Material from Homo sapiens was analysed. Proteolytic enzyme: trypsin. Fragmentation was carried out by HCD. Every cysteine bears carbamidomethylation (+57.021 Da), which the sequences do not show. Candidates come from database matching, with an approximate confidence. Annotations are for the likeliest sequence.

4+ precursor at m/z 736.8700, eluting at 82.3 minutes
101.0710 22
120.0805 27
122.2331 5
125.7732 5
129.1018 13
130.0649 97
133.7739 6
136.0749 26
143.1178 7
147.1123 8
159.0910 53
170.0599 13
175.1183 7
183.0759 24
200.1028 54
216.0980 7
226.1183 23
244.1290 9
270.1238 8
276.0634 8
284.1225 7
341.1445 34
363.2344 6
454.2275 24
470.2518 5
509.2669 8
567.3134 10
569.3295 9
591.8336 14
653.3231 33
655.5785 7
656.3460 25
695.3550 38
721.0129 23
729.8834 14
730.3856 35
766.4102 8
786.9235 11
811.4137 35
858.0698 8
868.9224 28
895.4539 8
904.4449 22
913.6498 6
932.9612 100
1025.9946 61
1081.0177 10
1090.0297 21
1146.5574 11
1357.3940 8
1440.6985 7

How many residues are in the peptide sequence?
Length: 26 residues.

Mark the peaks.
175.1183 -> y1 +R | 569.3295 -> y5 | 591.8336 -> y11^2+ | 656.3460 -> y12^2+ +E | 729.8834 -> y13^2+ +F | 811.4137 -> y14^2+ +Y | 868.9224 -> y15^2+ +D | 904.4449 -> y16^2+ +A | 932.9612 -> y17^2+ +G | 1025.9946 -> y18^2+ +W | 1090.0297 -> y19^2+ +Q | 1146.5574 -> y20^2+ +I | 200.1028 -> b2 +AQ | 653.3231 -> b6 | 766.4102 -> b7 +I | 895.4539 -> y16-18^2+ | 1081.0177 -> y19-18^2+ | 183.0759 -> b2-17 | 226.1183 -> internal QP | 341.1445 -> internal PQD | 454.2275 -> internal PQDL | 567.3134 -> internal PQDLI | 101.0710 -> Q immonium | 120.0805 -> F immonium | 136.0749 -> Y immonium | 159.0910 -> W immonium

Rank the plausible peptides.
{"AQPQDLIQWGADYFEALSRGETPPVR": "99%"}